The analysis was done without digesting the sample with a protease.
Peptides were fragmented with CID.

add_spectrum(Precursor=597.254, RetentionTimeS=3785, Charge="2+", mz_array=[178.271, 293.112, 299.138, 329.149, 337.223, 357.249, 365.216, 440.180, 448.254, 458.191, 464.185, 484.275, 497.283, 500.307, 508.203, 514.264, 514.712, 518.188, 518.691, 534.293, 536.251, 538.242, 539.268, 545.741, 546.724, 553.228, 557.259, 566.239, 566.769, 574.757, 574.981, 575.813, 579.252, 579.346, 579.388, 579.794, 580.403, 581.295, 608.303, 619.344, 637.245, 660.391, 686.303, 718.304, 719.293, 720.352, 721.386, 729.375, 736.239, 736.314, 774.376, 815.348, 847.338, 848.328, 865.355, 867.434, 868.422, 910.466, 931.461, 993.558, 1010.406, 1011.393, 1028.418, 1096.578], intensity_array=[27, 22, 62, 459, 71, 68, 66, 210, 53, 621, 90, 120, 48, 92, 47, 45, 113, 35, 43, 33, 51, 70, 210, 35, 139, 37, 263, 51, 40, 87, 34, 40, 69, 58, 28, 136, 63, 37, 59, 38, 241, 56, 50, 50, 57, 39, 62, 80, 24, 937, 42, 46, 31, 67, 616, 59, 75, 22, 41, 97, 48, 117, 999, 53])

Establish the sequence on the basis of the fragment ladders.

Taking the precursor at m/z 597.254 with its charge of 2+, we get a neutral mass of 1192.493 Da.

y ladder, read from the C-terminal end, beginning with water plus a proton (19.018):
y2 329.149: +310.131 = a gap, perhaps F + Y
y3 458.191: +129.042 = E
y4 557.259: +99.068 = V
y5 686.303: +129.044 = E
y6 815.348: +129.045 = E
Remainder from the last y ion to MH+: 378.15 = residues left unassigned

We read the b series from the N-terminus, starting from a proton (1.007):
b? 508.203: +507.196 = residues left unassigned
b? 637.245: +129.042 = E
b? 736.314: +99.069 = V
b? 865.355: +129.041 = E
b? 1028.418: +163.063 = Y
Delta mass, final b ion to full peptide (MH+ minus water): 147.07 = F

Together the steps give <gap 378.15>EEVEYF, with each open stretch written as its mass.

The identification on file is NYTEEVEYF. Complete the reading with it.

378.15 Da is NYT, whose residues add up to 378.154.
Total: 1192.492 Da calculated, 1192.493 Da from the precursor.

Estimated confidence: 99%
Annotation: 293.112 is int(EY); 329.149 is y2+; 440.180 is y3-H2O+; 458.191 is y3+; 508.203 is b4+; 557.259 is y4+; 637.245 is b5+; 686.303 is y5+; 718.304 is b6-H2O+; 719.293 is b6-NH3+; 736.314 is b6+; 815.348 is y6+; 847.338 is b7-H2O+; 848.328 is b7-NH3+; 865.355 is b7+; 1010.406 is b8-H2O+; 1011.393 is b8-NH3+; 1028.418 is b8+